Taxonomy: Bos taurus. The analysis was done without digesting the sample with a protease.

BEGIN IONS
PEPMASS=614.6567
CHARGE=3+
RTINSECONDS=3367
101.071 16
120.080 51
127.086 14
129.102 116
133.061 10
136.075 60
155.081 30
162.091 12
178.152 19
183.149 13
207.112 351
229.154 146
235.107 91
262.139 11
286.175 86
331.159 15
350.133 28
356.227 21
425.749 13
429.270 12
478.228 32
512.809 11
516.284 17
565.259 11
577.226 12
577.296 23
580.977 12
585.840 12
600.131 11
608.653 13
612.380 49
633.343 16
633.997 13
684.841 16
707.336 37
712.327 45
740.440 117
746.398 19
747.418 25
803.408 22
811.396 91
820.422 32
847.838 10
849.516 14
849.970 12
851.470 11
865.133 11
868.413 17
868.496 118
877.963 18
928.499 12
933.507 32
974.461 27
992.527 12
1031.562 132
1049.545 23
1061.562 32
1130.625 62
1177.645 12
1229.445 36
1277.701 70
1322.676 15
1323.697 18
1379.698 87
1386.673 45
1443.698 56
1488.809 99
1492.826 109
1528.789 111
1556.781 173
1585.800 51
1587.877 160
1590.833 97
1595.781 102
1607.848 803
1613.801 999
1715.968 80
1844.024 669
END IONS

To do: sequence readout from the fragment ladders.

In neutral form, the 3+ precursor at m/z 614.6567 has a mass of 1840.948 Da.

y ladder, read from the C-terminal end, beginning with water plus a proton (19.018):
y2 229.154: +210.136 = a mass that would fit L/I + P
y3 286.175: +57.021 = G
y? 612.380: +326.205 = a stretch that the mass alone does not identify
y? 740.440: +128.060 = Q
y? 868.496: +128.056 = Q
y? 1031.562: +163.066 = Y
y? 1130.625: +99.063 = V
y? 1277.701: +147.076 = F
y? 1492.826: +215.125 = a mass that would fit K + S
y? 1607.848: +115.022 = D
Remaining mass between the last y ion and MH+: 234.11 = a mass that would fit A + Y, or F + S, or H + P

Reading the b ions from the N-terminus, with a proton (1.007) as the start:
b2 235.107: +234.100 = a mass that would fit A + Y, or F + S, or H + P
b3 350.133: +115.026 = D
b5 565.259: +215.126 = a mass that would fit K + S
b6 712.327: +147.068 = F
b7 811.396: +99.069 = V
b8 974.461: +163.065 = Y
b? 1386.673: +412.212 = a stretch that the mass alone does not identify
b? 1443.698: +57.025 = G
b? 1556.781: +113.083 = L/I
b? 1613.801: +57.020 = G
Remainder from the last b ion to MH+ minus water: 210.14 = a mass that would fit L/I + P

Joining the ladders at b 1386.673 and y 612.380: 156.09 = R

From these steps alone: (234.100 Da)D(215.126 Da)FVYQQRGLG(210.136 Da). I and L are not distinguished.

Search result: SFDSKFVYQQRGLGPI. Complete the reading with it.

- SF: calculated 234.100, observed 234.100
- SK: calculated 215.127, observed 215.126
- PI: calculated 210.137, observed 210.136
Peptide mass: 1840.947 Da (calculated).

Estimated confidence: confident
Assigned peaks:
  229.154 y2
  286.175 y3
  612.380 y6
  740.440 y7
  868.496 y8
  1031.562 y9
  516.284 y9++
  1130.625 y10
  1277.701 y11
  1492.826 y13
  1607.848 y14
  877.963 y15++
  235.107 b2
  350.133 b3
  565.259 b5
  712.327 b6
  811.396 b7
  974.461 b8
  1386.673 b11
  1443.698 b12
  1556.781 b13
  1613.801 b14
  851.470 y8-NH3
  1590.833 y14-NH3
  684.841 b11-H2O++
  1595.781 b14-H2O
  207.112 a2
  1528.789 a13
  1585.800 a14
  608.653 p-H2O+++
  127.086 int. GP-CO
  155.081 int. GP
  331.159 int. DSK
  478.228 int. FDSK
  101.071 imm. Q
  120.080 imm. F
  136.075 imm. Y
Another precursor seems to contribute: GAKVADKIQLISNMLDK, charge 3, m/z 615.35; its peaks: y2 262.139, b4 356.227, y6 707.336, y7 820.422, y8 933.507, y9 1061.562, y13 1488.809, y14 1587.877, y15 1715.968